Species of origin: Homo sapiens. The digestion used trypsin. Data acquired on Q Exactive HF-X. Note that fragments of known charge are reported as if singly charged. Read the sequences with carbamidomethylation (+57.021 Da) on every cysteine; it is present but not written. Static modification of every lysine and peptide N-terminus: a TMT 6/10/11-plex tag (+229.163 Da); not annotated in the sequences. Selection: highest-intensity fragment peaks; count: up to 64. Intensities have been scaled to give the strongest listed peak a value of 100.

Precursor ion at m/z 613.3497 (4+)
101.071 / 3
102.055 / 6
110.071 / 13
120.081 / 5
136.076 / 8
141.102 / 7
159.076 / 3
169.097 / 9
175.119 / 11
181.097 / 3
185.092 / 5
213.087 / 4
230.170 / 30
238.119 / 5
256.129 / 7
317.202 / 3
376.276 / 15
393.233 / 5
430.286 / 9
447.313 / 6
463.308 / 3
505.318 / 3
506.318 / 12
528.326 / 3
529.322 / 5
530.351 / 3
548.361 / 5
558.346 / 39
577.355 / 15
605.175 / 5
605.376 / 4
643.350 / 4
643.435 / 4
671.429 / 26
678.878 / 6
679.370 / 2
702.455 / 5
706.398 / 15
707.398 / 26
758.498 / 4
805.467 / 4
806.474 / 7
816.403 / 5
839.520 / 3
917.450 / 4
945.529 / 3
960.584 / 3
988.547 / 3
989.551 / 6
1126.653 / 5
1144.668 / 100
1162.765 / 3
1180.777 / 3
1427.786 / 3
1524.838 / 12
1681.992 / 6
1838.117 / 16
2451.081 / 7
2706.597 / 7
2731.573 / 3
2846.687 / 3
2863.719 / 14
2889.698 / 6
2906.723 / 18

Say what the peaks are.
376.28 -> y1 | 960.58 -> y6 | 1144.67 -> y8 | 678.88 -> y10++ | 1427.79 -> y11 | 1524.84 -> y12 | 317.20 -> b1 | 430.29 -> b2 | 558.35 -> b3 | 671.43 -> b4 | 839.52 -> b6 | 1126.65 -> y8-H2O | 530.35 -> a3 | 643.44 -> a4 | 238.12 -> PAS-H2O internal | 256.13 -> PAS internal | 101.07 -> imm. Q | 136.08 -> imm. Y | 230.17 -> tag ion

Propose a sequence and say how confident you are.
SLQLPASPAPDPSPRPAYK, probability 98%

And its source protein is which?
Pleckstrin homology domain-containing family A member 6 (PLEKHA6, Q9Y2H5), residues 842 to 860.

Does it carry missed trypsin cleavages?
No site was missed.

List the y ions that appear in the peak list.
y1, y6, y8, y10, y11 and y12.